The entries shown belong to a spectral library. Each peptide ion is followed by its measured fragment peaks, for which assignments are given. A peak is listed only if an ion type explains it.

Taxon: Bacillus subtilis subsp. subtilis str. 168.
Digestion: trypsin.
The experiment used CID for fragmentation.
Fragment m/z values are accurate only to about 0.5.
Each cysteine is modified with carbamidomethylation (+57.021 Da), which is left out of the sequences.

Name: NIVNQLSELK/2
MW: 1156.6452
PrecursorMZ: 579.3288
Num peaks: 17
200.04 17 a2
228.01 14 b2
327.21 13 b3
389.28 6 y3
441.38 3 b4
476.31 6 y4
552.23 3 b5-NH3
570.43 24 precursor-H2O++
589.42 5 y5
682.54 7 b6
831.54 47 y7
832.58 7 y7 isotope
930.57 100 y8
931.59 17 y8 isotope
994.55 3 b9-NH3
1011.56 5 b9
1012.53 2 b9 isotope
Match probability: 0.99